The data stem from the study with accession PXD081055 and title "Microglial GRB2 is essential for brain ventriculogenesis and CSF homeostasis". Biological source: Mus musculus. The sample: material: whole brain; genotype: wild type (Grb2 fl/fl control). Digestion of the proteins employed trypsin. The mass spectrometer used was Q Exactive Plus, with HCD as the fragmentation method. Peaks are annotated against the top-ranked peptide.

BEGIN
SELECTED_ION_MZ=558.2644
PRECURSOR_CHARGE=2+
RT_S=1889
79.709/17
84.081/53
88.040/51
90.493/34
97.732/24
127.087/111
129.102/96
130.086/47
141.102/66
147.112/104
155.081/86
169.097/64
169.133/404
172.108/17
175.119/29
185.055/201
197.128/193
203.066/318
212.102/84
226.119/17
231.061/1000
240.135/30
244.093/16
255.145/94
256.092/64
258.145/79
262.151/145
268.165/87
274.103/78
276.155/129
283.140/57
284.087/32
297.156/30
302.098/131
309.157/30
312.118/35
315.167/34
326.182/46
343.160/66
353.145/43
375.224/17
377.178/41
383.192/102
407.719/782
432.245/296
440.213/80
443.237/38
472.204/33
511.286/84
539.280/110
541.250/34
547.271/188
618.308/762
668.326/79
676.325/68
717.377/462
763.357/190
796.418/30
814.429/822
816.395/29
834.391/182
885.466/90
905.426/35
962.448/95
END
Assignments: 84.081 is immonium K-NH3, 88.040 is a1, 129.102 is y1-H2O, 130.086 is y1-NH3, 141.102 is internal-AP-CO, 147.112 is y1, 169.097 is internal-AP, 169.133 is internal-PV-CO, 197.128 is internal-PV, 203.066 is a2, 231.061 is b2, 244.093 is internal-ADG, 258.145 is y2-H2O, 268.165 is internal-APV, 274.103 is a3, 276.155 is y2, 284.087 is b3-H2O, 302.098 is b3, 343.160 is internal-VADG, 375.224 is y3, 383.192 is internal-DAPV, 407.719 is y8++, 432.245 is y4, 440.213 is internal-PVADG, 443.237 is y9++, 539.280 is internal-PVADGV, 547.271 is y5, 618.308 is y6, 717.377 is y7, 796.418 is y8-H2O, 814.429 is y8, 885.466 is y9
Proposed peptide: DDAPVADGVEK
Assignment confidence: secure
Chemical formula: C46H74N12O20 | Calculated mass: 1114.5142 Da | Precursor mass error: +0.0 ppm | Backbone bonds with an ion: 9 of 10 | Source protein: Neuromodulin (Gap43, P06837) | Observed mass: 1114.514 Da